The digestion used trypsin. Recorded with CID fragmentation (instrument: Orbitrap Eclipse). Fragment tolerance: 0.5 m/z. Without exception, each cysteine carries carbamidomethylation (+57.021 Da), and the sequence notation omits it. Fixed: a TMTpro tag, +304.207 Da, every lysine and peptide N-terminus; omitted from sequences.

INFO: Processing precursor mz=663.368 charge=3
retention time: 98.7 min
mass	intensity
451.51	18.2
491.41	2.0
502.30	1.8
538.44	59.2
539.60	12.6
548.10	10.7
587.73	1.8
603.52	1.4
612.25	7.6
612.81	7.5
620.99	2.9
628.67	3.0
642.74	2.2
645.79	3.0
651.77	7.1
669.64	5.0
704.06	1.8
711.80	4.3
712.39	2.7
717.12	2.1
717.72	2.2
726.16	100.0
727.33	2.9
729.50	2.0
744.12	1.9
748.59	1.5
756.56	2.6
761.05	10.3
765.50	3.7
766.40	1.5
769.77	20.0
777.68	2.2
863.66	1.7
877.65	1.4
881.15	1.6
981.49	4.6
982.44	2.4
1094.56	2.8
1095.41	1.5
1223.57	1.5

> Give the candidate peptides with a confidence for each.
LSEMTDLENISK (firm)

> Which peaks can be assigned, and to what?
451.51 = y1 | 538.44 = y2 | 539.60 = y2 M+1 | 548.10 = b7^2+ | 717.12 = b10-H2O^2+ | 726.16 = b10^2+ | 769.77 = b11^2+ | 981.49 = b6 | 982.44 = b6 M+1 | 1094.56 = b7 | 1095.41 = b7 M+1

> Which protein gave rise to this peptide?
ABC-type organic anion transporter ABCA8A (Abca8a, Q8K442), residues 545 to 556.

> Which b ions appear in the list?
b6, b7, b10 and b11.

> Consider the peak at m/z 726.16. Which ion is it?
You are looking at b10^2+ at m/z 726.16, which corresponds to the first 10 residues (LSEMTDLENI), charge 2+.

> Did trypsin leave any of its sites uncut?
There are none.